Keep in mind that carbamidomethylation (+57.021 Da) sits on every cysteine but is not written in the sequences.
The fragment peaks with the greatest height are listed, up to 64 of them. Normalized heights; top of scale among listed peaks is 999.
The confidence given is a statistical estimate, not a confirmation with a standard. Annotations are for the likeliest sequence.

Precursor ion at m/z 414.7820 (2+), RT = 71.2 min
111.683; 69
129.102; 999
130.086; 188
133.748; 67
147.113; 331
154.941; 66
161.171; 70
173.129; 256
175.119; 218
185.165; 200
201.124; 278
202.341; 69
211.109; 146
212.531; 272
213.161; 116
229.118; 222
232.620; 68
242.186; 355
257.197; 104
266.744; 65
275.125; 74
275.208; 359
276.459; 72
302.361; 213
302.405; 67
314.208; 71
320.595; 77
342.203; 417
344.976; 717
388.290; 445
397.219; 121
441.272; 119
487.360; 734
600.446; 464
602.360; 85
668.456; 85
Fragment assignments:
147.113 → y_1 +K
388.290 → y_3 +KI
487.360 → y_4 +V
600.446 → y_5 +I
229.118 → b_2 +DL
342.203 → b_3 +I
441.272 → b_4 +V
129.102 → y_1-H2O
130.086 → y_1-NH3
242.186 → y_2-H2O
211.109 → b_2-H2O
201.124 → a_2
314.208 → a_3
185.165 → int(IV-CO)
213.161 → int(IV)
Suggested sequence: DLIVKIK
Posterior probability: 80%
Next best: DLIVIKK 10%
These differ by one swap of neighbours.

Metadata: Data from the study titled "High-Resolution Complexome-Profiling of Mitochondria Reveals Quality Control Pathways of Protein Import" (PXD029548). Taxon: Saccharomyces cerevisiae. Complexome profiling of yeast mitochondria: digitonin-solubilised mitochondrial protein assemblies were separated by blue native gel electrophoresis, the gel lane was cryo-sliced into 0.3 mm slices and each slice was analysed by quantitative LC-MS to build abundance-mass profiles for the mitochondrial proteome. The profiles were used to find assemblies and quality-control factors at the protein import gate. The sample: material: isolated mitochondria; extract: digitonin-solubilised protein complexes, blue native gel slice; fraction: gel slice 113. Enzyme: trypsin. MS instrument: Orbitrap Exploris 480.